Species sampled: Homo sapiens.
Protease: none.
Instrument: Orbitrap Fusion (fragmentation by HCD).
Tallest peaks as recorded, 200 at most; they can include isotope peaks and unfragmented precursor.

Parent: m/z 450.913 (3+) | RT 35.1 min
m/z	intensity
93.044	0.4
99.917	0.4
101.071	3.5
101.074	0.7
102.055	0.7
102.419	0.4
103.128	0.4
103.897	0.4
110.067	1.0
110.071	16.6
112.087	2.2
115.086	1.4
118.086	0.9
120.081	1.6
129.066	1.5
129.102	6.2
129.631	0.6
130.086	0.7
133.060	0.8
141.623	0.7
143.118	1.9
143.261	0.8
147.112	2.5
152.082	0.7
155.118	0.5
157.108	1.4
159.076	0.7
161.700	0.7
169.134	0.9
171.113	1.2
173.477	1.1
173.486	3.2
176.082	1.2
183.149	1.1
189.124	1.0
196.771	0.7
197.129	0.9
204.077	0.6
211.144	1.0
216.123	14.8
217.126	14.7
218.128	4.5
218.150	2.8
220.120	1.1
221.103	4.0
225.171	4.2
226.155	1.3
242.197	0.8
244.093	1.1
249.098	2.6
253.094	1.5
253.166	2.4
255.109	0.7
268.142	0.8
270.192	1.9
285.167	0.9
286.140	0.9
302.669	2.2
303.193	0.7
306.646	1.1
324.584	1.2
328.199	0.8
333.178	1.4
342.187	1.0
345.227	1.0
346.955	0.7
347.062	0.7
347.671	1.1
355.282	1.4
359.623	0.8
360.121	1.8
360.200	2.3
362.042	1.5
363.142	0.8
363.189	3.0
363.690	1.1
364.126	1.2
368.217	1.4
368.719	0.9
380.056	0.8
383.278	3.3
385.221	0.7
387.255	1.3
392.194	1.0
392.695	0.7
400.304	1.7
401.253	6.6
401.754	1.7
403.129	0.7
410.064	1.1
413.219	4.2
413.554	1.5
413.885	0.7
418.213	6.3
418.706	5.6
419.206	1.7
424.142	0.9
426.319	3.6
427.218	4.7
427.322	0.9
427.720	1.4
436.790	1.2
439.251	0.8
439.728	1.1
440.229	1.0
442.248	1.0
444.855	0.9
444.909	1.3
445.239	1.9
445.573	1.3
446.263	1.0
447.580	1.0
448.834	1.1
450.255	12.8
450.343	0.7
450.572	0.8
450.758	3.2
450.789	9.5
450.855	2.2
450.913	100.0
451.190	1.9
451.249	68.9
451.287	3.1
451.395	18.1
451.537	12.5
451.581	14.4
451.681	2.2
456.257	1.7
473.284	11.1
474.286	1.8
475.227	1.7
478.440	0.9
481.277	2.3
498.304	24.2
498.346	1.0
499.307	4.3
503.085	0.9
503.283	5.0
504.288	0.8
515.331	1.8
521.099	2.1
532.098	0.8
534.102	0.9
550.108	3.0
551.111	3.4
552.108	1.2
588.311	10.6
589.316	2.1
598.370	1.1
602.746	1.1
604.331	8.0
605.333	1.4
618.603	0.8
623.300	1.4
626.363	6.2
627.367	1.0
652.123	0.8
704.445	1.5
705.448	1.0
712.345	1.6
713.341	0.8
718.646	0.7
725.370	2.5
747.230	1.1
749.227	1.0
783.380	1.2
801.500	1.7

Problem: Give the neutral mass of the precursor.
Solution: 1349.717 Da. Working: subtract the proton mass 1.00728 from the m/z, then multiply by 3.

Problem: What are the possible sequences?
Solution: RLLDQHDQRGL
Reliability: very strong

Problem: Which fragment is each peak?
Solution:
  101.07 immonium Q
  110.07 immonium H
  112.09 immonium R-NH3
  171.11 y2-H2O
  189.12 y2
  242.20 a2
  244.09 int. DQ
  253.09 int. HD
  253.17 b2-NH3
  270.19 b2
  285.17 int. QR
  328.20 y3-NH3
  342.19 int. QRG
  345.23 y3
  355.28 a3
  363.19 y6++
  363.69 y6++ M+1
  383.28 b3
  418.21 y7-H2O++
  418.71 y7-NH3++
  419.21 y7-NH3++ M+1
  427.22 y7++
  427.72 y7++ M+1
  439.73 b7++
  440.23 b7++ M+1
  444.91 prec-H2O+++
  445.24 prec-NH3+++
  445.57 prec-NH3+++ M+1
  450.91 prec+++
  451.25 prec+++ M+1
  456.26 y4-NH3
  473.28 y4
  474.29 y4 M+1
  481.28 b4-NH3
  498.30 b4
  499.31 b4 M+1
  588.31 y5
  589.32 y5 M+1
  598.37 a5
  626.36 b5
  627.37 b5 M+1
  725.37 y6

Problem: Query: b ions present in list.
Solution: b2, b3, b4, b5 and b7.

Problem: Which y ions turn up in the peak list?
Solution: y2, y3, y4, y5, y6 and y7.